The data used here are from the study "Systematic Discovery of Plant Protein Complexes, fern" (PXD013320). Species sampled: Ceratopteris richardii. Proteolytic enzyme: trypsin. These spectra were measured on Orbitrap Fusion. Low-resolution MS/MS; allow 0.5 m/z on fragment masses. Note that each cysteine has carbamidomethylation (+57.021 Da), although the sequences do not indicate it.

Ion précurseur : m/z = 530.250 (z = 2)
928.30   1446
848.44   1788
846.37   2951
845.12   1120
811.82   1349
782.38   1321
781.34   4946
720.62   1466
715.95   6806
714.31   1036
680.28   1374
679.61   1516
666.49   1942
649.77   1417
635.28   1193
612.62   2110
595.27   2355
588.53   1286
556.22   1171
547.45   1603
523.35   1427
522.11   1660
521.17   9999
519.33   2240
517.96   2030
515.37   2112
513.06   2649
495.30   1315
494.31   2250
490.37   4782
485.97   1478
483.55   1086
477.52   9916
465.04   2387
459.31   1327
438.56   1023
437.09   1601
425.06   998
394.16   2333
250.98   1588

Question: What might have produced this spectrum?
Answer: {"MFDAGLYSR": "99%"}

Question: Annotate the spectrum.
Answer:
precursor-H2O²⁺	521.17
y_7	781.34
b_4 or y_8²⁺	465.04
y_5	595.27
b_3	394.16
y_6	666.49
a_2	250.98
y_8	928.30
y_7 13C	782.38
b_6	635.28
y_3	425.06